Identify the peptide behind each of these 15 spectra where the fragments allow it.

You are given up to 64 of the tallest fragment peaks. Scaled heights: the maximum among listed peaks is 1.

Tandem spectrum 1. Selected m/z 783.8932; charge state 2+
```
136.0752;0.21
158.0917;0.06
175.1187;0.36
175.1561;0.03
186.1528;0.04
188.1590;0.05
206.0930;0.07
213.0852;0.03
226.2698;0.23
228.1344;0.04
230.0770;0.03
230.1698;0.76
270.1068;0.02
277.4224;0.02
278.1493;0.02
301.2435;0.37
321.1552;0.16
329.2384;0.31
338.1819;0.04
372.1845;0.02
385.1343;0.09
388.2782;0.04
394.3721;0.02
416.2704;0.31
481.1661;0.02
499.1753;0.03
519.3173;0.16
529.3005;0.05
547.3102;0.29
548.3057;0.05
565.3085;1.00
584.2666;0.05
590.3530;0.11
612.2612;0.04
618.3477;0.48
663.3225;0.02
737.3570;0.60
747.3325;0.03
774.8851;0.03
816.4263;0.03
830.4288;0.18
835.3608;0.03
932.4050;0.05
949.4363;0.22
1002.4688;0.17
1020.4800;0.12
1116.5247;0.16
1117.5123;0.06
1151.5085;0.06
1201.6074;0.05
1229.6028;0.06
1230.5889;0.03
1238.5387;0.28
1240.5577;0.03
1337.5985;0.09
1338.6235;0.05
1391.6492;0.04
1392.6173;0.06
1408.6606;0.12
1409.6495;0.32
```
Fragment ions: [(175.1187, "y1 +R"), (338.1819, "y2 +Y"), (565.3085, "y5 +GGL"), (737.3570, "y7 +GN(deam)"), (949.4363, "y9 +PD"), (1020.4800, "y10 +A"), (1151.5085, "y11 +M"), (1238.5387, "y12 +S"), (329.2384, "b1 +(tmt)-V"), (416.2704, "b2 +S"), (547.3102, "b3 +M"), (618.3477, "b4 +A"), (830.4288, "b6 +PD"), (1002.4688, "b8 +GN(deam)"), (1116.5247, "b10 +GG"), (1229.6028, "b11 +L"), (158.0917, "y1-NH3"), (321.1552, "y2-NH3"), (835.3608, "y8-NH3"), (932.4050, "y9-NH3"), (529.3005, "b3-H2O"), (301.2435, "a1"), (388.2782, "a2"), (519.3173, "a3"), (590.3530, "a4"), (1201.6074, "a11"), (774.8851, "p-H2O^2"), (213.0852, "internal PD"), (228.1344, "internal GGL"), (230.0770, "internal GN(deam)G"), (270.1068, "internal PDG"), (385.1343, "internal PDGN(deam)"), (499.1753, "internal PDGN(deam)GG"), (136.0752, "immonium Y"), (230.1698, "intact tag")]
Peptide: (tmt)-VSMAPDGN(deam)GGLYR
Probability correct: 0.99
Chemical formula: C64[13C]4H108N17[15N]O22S
Mass error: +0.5 ppm

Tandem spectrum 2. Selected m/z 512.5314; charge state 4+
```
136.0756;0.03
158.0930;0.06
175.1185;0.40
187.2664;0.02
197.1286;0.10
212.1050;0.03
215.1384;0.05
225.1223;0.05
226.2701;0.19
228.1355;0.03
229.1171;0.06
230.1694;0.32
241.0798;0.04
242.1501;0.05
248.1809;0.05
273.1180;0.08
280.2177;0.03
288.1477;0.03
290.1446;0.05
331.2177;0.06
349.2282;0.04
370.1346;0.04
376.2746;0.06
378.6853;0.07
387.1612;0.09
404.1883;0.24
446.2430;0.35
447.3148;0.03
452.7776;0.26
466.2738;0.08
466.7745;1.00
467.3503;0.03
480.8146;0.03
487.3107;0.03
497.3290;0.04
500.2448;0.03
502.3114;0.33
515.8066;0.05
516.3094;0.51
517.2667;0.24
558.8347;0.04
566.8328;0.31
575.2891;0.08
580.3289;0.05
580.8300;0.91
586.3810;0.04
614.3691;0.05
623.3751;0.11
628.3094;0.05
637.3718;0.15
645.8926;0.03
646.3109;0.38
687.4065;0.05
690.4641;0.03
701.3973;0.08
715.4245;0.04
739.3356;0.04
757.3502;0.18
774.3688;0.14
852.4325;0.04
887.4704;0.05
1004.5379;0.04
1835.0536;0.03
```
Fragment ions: [(175.1185, "y1 +R"), (290.1446, "y2 +D"), (404.1883, "y3 +N"), (517.2667, "y4 +L"), (646.3109, "y5 +E"), (774.3688, "y6 +Q"), (331.2177, "b1 +(tmt)-T"), (446.2430, "b2 +N(deam)"), (575.2891, "b3 +E"), (466.7745, "b4^2 +K(tmt)"), (516.3094, "b5^2 +V"), (580.8300, "b6^2 +E"), (637.3718, "b7^2 +L"), (701.3973, "b8^2 +Q"), (158.0930, "y1-NH3"), (273.1180, "y2-NH3"), (387.1612, "y3-NH3"), (500.2448, "y4-NH3"), (628.3094, "y5-H2O"), (757.3502, "y6-NH3"), (378.6853, "y6-H2O^2"), (228.1355, "internal LN"), (229.1171, "internal VE"), (242.1501, "internal LQ"), (230.1694, "intact tag")]
Peptide: (tmt)-TN(deam)EK(tmt)VELQELNDR
Probability correct: 0.99
Chemical formula: C81[13C]8H149N21[15N]2O31
Mass error: -1.7 ppm

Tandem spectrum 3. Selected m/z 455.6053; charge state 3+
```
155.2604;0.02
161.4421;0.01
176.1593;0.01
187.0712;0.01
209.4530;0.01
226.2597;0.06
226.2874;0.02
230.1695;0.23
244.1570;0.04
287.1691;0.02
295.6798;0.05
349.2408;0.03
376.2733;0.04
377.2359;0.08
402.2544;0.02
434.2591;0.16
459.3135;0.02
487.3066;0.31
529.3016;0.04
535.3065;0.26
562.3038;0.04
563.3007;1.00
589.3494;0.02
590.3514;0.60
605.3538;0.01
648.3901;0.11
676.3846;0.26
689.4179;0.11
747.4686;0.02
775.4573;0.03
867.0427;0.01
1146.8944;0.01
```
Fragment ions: [(376.2733, "y1 +K(tmt)"), (459.3135, "y2 +T(-h2o)"), (590.3514, "y3 +M"), (295.6798, "y3^2"), (689.4179, "y4 +V"), (377.2359, "b1 +(tmt)-F"), (434.2591, "b2 +G"), (563.3007, "b3 +E"), (676.3846, "b4 +L"), (775.4573, "b5 +V"), (287.1691, "y3-NH3^2"), (349.2408, "a1"), (535.3065, "a3"), (648.3901, "a4"), (187.0712, "internal GE"), (230.1695, "intact tag")]
Peptide: (tmt)-FGELVMT(-h2o)K(tmt)
Probability correct: 0.90
Chemical formula: C58[13C]8H107N11[15N]2O15S
Mass error: +0.1 ppm

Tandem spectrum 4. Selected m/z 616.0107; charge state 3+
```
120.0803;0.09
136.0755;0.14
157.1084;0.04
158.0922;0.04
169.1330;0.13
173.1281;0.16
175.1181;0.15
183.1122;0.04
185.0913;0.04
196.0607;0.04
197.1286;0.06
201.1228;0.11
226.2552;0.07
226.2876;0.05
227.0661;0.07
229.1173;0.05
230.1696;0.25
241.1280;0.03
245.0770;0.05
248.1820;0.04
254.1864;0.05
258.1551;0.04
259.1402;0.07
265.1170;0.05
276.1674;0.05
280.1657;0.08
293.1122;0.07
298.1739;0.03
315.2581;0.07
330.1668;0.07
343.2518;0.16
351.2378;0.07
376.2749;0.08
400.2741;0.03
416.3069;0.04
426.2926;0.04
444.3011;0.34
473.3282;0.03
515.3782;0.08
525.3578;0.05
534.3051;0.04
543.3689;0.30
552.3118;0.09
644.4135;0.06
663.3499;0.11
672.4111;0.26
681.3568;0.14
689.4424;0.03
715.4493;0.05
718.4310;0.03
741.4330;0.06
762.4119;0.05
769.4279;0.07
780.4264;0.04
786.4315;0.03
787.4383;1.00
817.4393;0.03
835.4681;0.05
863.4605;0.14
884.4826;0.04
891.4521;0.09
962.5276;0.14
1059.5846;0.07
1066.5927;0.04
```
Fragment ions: [(175.1181, "y1 +R"), (276.1674, "y2 +T"), (552.3118, "y4 +YI"), (681.3568, "y5 +E"), (780.4264, "y6 +V"), (863.4605, "y7 +T(-h2o)"), (962.5276, "y8 +V"), (1059.5846, "y9 +P"), (343.2518, "b1 +(tmt)-L"), (444.3011, "b2 +T"), (543.3689, "b3 +V"), (672.4111, "b4 +E"), (787.4383, "b5 +D"), (884.4826, "b6 +P"), (1066.5927, "b8 +VT(-h2o)"), (157.1084, "y1-H2O"), (158.0922, "y1-NH3"), (258.1551, "y2-H2O"), (259.1402, "y2-NH3"), (534.3051, "y4-H2O"), (663.3499, "y5-H2O"), (762.4119, "y6-H2O"), (426.2926, "b2-H2O"), (525.3578, "b3-H2O"), (769.4279, "b5-H2O"), (315.2581, "a1"), (416.3069, "a2"), (515.3782, "a3"), (644.4135, "a4"), (169.1330, "internal PV-CO"), (173.1281, "internal TV-CO"), (183.1122, "internal VT(-h2o)"), (197.1286, "internal PV"), (201.1228, "internal TV"), (227.0661, "internal ED-H2O"), (229.1173, "internal VE"), (245.0770, "internal ED"), (265.1170, "internal EY-CO"), (280.1657, "internal PVT(-h2o)"), (293.1122, "internal EY"), (330.1668, "internal TVE"), (136.0755, "immonium Y"), (230.1696, "intact tag")]
Peptide: (tmt)-LTVEDPVT(-h2o)VEYITR
Probability correct: 0.85
Other candidates: anything else (confidence 0.15)
Chemical formula: C81[13C]4H137N18[15N]O26
Mass error: +0.9 ppm

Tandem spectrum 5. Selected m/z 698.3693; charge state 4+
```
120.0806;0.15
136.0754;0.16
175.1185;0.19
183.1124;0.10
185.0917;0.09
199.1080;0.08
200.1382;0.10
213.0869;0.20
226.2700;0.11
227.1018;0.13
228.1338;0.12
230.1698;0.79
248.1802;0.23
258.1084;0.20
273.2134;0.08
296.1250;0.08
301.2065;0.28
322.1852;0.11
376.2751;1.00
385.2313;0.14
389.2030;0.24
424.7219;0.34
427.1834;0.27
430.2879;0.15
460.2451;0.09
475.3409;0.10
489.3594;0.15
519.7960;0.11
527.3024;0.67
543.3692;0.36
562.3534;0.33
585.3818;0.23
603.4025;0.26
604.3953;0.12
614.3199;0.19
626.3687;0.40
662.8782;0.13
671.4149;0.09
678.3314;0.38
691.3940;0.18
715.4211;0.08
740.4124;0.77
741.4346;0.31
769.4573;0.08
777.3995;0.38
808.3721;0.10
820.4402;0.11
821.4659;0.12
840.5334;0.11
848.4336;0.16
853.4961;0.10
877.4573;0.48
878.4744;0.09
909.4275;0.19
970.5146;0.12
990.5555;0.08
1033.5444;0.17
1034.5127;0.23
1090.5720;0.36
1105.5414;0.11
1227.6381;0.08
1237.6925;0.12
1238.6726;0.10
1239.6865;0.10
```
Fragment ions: [(376.2751, "y1 +K(tmt)"), (489.3594, "y2 +L"), (603.4025, "y3 +N"), (821.4659, "y4 +W(diox)"), (1033.5444, "y6 +PD"), (1090.5720, "y7 +G"), (1227.6381, "y8 +H"), (614.3199, "y8^2"), (301.2065, "b1 +(tmt)-A"), (527.3024, "b3 +PE"), (626.3687, "b4 +V"), (740.4124, "b5 +N"), (853.4961, "b6 +L"), (273.2134, "a1"), (427.1834, "internal PDVD"), (230.1698, "intact tag")]
Peptide: (tmt)-APEVNLNAPDVDVHGPDW(diox)NLK(tmt)
Probability correct: 0.90
Chemical formula: C118[13C]8H194N30[15N]2O39
Mass error: +3.3 ppm

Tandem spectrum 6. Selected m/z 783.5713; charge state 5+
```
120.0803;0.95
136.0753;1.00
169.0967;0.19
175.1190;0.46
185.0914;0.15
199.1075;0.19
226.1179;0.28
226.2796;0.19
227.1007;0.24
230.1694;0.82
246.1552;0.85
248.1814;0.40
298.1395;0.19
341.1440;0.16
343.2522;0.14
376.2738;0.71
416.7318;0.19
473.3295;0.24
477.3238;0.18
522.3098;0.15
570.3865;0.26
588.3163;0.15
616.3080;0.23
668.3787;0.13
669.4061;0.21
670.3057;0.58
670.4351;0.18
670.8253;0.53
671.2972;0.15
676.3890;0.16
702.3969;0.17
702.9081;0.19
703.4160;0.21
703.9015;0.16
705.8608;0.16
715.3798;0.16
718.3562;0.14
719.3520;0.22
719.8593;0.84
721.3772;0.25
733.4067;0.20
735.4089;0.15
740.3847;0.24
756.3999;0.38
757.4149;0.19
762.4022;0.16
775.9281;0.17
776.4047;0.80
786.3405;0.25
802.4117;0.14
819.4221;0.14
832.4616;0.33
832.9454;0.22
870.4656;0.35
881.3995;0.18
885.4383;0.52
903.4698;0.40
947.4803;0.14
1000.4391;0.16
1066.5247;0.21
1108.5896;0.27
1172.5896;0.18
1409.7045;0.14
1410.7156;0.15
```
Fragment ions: [(175.1190, "y1 +R"), (246.1552, "y2 +A"), (786.3405, "y7"), (1000.4391, "y9 +DV"), (733.4067, "b4"), (870.4656, "b5 +H"), (719.8593, "b11^2"), (776.4047, "b12^2 +L"), (832.9454, "b13^2 +L"), (341.1440, "internal PGGE"), (120.0803, "immonium F"), (230.1694, "intact tag")]
Peptide: (tmt)-FLNEHPGGEEVLLEQAGVDASESFEDVGH(cam)SSDAR
Probability correct: 0.35
Other candidates: anything else (confidence 0.65)

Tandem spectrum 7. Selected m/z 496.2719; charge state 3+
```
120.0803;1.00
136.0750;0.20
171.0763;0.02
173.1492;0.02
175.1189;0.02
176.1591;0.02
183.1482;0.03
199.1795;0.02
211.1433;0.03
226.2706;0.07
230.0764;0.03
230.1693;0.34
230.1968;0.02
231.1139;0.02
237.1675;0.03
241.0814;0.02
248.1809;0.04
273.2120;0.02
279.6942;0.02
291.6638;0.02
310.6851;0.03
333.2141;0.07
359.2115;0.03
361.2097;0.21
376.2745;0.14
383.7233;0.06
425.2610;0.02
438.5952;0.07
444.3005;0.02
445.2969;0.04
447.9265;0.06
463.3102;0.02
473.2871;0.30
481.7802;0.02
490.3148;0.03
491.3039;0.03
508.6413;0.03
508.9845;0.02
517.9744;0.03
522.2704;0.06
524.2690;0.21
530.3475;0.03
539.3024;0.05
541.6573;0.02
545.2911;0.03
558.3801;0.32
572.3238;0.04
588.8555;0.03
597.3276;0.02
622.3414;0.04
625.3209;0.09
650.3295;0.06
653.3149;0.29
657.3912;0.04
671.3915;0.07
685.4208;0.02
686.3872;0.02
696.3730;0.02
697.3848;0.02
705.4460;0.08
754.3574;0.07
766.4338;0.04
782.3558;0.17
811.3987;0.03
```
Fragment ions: [(376.2745, "y1 +K(tmt)"), (445.2969, "y2 +S(-h2o)"), (558.3801, "y3 +L"), (279.6942, "y3^2"), (705.4460, "y4 +F"), (361.2097, "b1 +(tmt)-M"), (524.2690, "b2 +Y"), (653.3149, "b3 +E"), (782.3558, "b4 +E"), (333.2141, "a1"), (625.3209, "a3"), (754.3574, "a4"), (120.0803, "immonium F"), (136.0750, "immonium Y"), (230.1693, "intact tag")]
Peptide: (tmt)-MYEEFLS(-h2o)K(tmt)
Probability correct: 0.85
Other candidates: anything else (confidence 0.15)
Chemical formula: C64[13C]8H109N11[15N]2O18S
Mass error: -0.3 ppm

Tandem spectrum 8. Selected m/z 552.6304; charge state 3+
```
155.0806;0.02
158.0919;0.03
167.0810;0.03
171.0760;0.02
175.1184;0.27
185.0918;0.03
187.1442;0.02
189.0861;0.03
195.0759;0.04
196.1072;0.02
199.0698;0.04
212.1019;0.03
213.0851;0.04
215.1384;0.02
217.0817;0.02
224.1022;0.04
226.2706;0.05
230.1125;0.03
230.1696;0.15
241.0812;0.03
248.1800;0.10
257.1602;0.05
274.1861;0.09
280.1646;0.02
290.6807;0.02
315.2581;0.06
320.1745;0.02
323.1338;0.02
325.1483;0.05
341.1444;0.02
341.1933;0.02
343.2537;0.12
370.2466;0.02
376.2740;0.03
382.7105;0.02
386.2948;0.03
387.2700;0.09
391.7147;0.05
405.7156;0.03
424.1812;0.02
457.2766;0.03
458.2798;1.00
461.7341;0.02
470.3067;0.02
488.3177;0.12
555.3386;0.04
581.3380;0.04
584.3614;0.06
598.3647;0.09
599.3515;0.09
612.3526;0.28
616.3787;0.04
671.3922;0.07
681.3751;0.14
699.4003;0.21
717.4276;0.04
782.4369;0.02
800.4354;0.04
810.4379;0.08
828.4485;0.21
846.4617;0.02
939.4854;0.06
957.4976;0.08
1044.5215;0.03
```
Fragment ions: nothing assigned
Peptide: no peptide assigned

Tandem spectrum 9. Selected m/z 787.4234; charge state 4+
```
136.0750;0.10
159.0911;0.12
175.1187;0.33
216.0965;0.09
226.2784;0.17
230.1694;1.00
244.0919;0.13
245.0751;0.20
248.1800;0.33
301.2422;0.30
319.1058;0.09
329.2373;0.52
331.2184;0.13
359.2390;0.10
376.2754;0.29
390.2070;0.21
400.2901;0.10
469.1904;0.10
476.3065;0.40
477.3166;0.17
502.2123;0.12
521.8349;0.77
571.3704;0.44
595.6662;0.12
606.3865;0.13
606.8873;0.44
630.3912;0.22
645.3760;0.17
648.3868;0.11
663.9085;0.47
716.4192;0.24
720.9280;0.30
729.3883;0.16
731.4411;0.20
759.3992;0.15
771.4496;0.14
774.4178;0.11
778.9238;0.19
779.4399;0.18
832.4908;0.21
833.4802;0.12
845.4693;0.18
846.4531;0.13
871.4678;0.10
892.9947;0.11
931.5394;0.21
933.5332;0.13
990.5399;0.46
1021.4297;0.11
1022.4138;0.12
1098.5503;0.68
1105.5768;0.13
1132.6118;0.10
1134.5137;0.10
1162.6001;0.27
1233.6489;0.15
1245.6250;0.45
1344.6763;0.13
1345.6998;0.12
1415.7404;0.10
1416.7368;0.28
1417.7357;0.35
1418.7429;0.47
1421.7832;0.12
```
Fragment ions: [(175.1187, "y1 +R"), (359.2390, "y3 +LA"), (630.3912, "y6 +ATV"), (731.4411, "y7 +T"), (832.4908, "y8 +T"), (933.5332, "y9 +T"), (990.5399, "y10 +G"), (1105.5768, "y11 +D"), (1162.6001, "y12 +G"), (1233.6489, "y13 +A"), (400.2901, "b3^2 +(tmt)-K(tmt)LV"), (521.8349, "b5^2 +QD"), (571.3704, "b6^2 +V"), (606.8873, "b7^2 +A"), (663.9085, "b8^2 +N"), (720.9280, "b9^2 +N"), (771.4496, "b10^2 +T"), (892.9947, "b12^2 +NE"), (1344.6763, "y14-H2O"), (1098.5503, "b17-H2O^2"), (244.0919, "internal AGD"), (230.1694, "intact tag")]
Peptide: (tmt)-K(tmt)LVQDVANNTNEEAGDGTTTATVLAR
Probability correct: 0.99
Chemical formula: C126[13C]8H226N36[15N]2O48
Mass error: +0.8 ppm

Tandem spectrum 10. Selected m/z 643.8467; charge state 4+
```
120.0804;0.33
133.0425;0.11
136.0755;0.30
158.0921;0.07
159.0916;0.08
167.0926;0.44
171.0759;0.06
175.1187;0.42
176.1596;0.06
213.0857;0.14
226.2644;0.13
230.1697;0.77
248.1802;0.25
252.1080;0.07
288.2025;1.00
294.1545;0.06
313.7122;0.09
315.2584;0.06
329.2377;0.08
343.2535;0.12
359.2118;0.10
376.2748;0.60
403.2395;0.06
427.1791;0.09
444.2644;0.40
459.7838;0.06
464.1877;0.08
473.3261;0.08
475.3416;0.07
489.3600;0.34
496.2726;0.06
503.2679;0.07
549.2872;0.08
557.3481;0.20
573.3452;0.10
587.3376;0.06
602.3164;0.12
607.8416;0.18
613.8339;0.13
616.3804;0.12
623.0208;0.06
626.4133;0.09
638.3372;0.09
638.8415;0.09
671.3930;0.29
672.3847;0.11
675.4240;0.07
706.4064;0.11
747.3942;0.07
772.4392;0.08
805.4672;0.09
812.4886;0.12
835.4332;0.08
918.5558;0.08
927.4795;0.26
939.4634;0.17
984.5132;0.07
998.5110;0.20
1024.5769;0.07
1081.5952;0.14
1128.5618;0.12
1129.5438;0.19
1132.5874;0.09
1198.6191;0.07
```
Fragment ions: [(376.2748, "y1 +K(tmt)"), (489.3600, "y2 +L"), (626.4133, "y3 +H"), (313.7122, "y3^2"), (812.4886, "y4 +W"), (1024.5769, "y6 +PD"), (1081.5952, "y7 +G"), (638.3372, "y8^2 +H(cam)"), (329.2377, "b1 +(tmt)-V"), (444.2644, "b2 +D"), (557.3481, "b3 +I"), (671.3930, "b4 +N"), (772.4392, "b5 +T"), (984.5132, "b7 +PD"), (1198.6191, "b9 +VD"), (427.1791, "internal PDVD"), (464.1877, "internal H(cam)GPD"), (159.0916, "immonium W"), (230.1697, "intact tag"), (638.8415, "y8^2 iso1")]
Peptide: (tmt)-VDINTPDVDVH(cam)GPDWHLK(tmt)
Probability correct: 0.75
Other candidates: anything else (confidence 0.25)

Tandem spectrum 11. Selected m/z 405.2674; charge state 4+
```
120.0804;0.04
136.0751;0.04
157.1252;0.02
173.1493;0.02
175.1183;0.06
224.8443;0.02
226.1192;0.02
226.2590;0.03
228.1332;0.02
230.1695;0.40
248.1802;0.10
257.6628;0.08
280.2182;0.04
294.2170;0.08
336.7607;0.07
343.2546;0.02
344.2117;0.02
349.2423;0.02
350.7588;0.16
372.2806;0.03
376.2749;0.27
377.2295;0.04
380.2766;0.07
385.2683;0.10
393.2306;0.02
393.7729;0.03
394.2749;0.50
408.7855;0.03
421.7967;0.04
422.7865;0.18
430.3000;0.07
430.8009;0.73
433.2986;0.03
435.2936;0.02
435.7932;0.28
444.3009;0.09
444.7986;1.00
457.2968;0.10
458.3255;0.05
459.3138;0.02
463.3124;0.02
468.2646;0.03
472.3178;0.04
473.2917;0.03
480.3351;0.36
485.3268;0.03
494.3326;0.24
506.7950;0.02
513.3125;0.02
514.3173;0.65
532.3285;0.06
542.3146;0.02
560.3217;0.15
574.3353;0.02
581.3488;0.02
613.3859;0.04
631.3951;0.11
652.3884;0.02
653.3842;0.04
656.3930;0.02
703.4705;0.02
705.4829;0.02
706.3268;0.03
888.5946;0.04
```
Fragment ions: [(376.2749, "y1 +K(tmt)"), (532.3285, "y3 +S(-h2o)S"), (631.3951, "y4 +V"), (294.2170, "b1^2 +(tmt)-K(tmt)"), (350.7588, "b2^2 +I"), (394.2749, "b3^2 +S"), (888.5946, "b4 +T"), (444.7986, "b4^2"), (494.3326, "b5^2 +V"), (514.3173, "y3-H2O"), (257.6628, "y3-H2O^2"), (613.3859, "y4-H2O"), (385.2683, "b3-H2O^2"), (435.7932, "b4-H2O^2"), (485.3268, "b5-H2O^2"), (230.1695, "intact tag")]
Peptide: (tmt)-K(tmt)ISTVVS(-h2o)SK(tmt)
Probability correct: 0.75
Other candidates: (tmt)-K(tmt)ISTVVSS(-h2o)K(tmt) (confidence 0.15)

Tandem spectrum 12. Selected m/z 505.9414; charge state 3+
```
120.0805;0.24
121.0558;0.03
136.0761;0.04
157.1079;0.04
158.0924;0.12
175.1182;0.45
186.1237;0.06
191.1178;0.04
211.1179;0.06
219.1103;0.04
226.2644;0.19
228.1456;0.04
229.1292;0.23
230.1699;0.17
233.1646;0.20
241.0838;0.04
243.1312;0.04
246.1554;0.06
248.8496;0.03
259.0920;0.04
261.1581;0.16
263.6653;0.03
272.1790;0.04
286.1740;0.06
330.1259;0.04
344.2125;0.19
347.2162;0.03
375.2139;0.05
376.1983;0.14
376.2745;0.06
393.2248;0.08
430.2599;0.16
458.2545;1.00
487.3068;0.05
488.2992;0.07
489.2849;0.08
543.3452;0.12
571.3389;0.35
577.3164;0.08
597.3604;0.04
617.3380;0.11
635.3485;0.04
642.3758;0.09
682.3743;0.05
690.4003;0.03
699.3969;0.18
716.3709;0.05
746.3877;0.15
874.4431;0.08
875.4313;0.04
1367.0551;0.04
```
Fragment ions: [(175.1182, "y1 +R"), (246.1554, "y2 +A"), (393.2248, "y3 +F"), (635.3485, "y5 +EL"), (746.3877, "y6 +E(-h2o)"), (874.4431, "y8 +GA"), (344.2125, "b1 +(tmt)-N"), (458.2545, "b2 +N"), (571.3389, "b3 +L"), (642.3758, "b4 +A"), (699.3969, "b5 +G"), (157.1079, "y1-H2O"), (158.0924, "y1-NH3"), (228.1456, "y2-H2O"), (229.1292, "y2-NH3"), (375.2139, "y3-H2O"), (376.1983, "y3-NH3"), (488.2992, "y4-H2O"), (489.2849, "y4-NH3"), (617.3380, "y5-H2O"), (682.3743, "b5-NH3"), (430.2599, "a2"), (543.3452, "a3"), (191.1178, "internal FA-CO"), (219.1103, "internal FA"), (233.1646, "internal LF-CO"), (243.1312, "internal EL"), (261.1581, "internal LF"), (120.0805, "immonium F"), (230.1699, "intact tag")]
Peptide: (tmt)-NNLAGAE(-h2o)ELFAR
Probability correct: 0.80
Other candidates: (tmt)-NNLAGAEE(-h2o)LFAR (confidence 0.10)

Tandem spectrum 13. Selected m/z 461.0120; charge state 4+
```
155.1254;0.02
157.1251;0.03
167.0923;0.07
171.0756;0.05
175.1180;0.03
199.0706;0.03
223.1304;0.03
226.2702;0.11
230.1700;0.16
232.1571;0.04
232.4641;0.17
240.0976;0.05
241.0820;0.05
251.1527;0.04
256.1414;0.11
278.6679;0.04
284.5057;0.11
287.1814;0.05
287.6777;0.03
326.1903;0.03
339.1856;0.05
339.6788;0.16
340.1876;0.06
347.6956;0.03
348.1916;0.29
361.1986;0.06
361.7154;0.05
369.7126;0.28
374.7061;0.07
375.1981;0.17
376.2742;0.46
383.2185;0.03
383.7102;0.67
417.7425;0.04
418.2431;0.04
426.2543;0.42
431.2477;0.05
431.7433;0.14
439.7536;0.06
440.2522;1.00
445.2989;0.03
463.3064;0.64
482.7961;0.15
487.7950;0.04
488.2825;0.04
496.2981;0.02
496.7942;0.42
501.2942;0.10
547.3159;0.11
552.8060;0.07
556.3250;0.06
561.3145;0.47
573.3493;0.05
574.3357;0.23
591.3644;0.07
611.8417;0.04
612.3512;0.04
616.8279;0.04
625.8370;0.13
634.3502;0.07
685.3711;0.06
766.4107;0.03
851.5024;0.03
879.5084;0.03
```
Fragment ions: [(376.2742, "y1 +K(tmt)"), (463.3064, "y2 +S"), (232.1571, "y2^2"), (591.3644, "y3 +Q"), (501.2942, "b2 +(tmt)-RD"), (251.1527, "b2^2"), (348.1916, "b3^2 +H(cam)"), (232.4641, "b3^3"), (766.4107, "b4 +A"), (383.7102, "b4^2"), (256.1414, "b4^3"), (440.2522, "b5^2 +L"), (496.7942, "b6^2 +L"), (561.3145, "b7^2 +E"), (625.8370, "b8^2 +E"), (445.2989, "y2-H2O"), (573.3493, "y3-H2O"), (574.3357, "y3-NH3"), (287.1814, "y3-H2O^2"), (339.1856, "b3-H2O^2"), (339.6788, "b3-NH3^2"), (374.7061, "b4-H2O^2"), (375.1981, "b4-NH3^2"), (431.2477, "b5-H2O^2"), (431.7433, "b5-NH3^2"), (488.2825, "b6-NH3^2"), (552.8060, "b7-NH3^2"), (616.8279, "b8-H2O^2"), (230.1700, "intact tag")]
Peptide: (tmt)-RDH(cam)ALLEEQSK(tmt)
Probability correct: 0.90
Chemical formula: C73[13C]8H135N21[15N]2O25
Mass error: -1.1 ppm

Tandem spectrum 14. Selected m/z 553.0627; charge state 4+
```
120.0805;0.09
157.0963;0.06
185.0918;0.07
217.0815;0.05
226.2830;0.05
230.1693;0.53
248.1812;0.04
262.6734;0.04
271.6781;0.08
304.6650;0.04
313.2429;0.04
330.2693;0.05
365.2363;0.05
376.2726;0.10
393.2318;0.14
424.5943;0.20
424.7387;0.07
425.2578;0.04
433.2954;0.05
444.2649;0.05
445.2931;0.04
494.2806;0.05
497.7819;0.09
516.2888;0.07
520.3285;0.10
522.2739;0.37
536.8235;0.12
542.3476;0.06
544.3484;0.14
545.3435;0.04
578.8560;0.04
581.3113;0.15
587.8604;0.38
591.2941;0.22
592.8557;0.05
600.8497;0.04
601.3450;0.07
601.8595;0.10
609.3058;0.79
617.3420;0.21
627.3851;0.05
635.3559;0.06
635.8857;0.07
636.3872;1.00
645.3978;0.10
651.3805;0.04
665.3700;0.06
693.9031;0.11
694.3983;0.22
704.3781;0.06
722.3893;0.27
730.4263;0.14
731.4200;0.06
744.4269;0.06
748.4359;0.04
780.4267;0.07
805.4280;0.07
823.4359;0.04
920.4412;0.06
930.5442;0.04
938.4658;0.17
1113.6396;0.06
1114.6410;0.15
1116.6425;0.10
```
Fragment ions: nothing assigned
Peptide: none found

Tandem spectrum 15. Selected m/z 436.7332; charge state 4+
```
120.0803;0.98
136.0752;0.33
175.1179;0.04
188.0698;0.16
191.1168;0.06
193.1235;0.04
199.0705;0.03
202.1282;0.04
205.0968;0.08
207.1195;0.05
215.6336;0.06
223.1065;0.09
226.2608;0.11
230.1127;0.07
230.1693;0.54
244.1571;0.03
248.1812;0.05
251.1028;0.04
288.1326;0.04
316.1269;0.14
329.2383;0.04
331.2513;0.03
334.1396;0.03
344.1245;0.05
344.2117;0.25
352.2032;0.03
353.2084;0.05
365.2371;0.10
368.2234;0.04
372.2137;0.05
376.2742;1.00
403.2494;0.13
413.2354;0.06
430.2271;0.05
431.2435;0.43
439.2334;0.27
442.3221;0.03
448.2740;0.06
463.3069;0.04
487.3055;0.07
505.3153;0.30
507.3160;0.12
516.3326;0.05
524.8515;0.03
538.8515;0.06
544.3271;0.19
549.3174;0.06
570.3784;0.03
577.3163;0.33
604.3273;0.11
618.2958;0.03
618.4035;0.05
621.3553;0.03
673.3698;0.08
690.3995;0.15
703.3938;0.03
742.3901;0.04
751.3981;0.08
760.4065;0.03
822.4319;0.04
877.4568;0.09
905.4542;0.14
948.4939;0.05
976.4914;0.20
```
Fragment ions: [(376.2742, "y1 +K(tmt)"), (507.3160, "y2 +M"), (621.3553, "y3 +N"), (344.2117, "b1 +(tmt)-N"), (431.2435, "b2 +S"), (544.3271, "b3 +L"), (673.3698, "b4 +E"), (742.3901, "b5 +S(-h2o)"), (905.4542, "b6 +Y"), (976.4914, "b7 +A"), (604.3273, "y3-NH3"), (751.3981, "y4-NH3"), (822.4319, "y5-NH3"), (413.2354, "b2-H2O"), (403.2494, "a2"), (516.3326, "a3"), (877.4568, "a6"), (948.4939, "a7"), (199.0705, "internal ES(-h2o)"), (120.0803, "immonium F"), (136.0752, "immonium Y"), (230.1693, "intact tag")]
Peptide: (tmt)-NSLES(-h2o)YAFNMK(tmt)
Probability correct: 0.80
Other candidates: anything else (confidence 0.20)

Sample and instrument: The sample was prepared from Homo sapiens. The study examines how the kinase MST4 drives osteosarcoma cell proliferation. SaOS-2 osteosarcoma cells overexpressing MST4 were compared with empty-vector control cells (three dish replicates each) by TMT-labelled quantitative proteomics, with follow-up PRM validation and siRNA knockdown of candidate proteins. Sample details: strain: SaOS-2; material: osteosarcoma cells; tmt mix: MST4 overexpression and empty vector control, three replicates each. For digestion, trypsin was used. Recorded with HCD fragmentation (instrument: Orbitrap Fusion).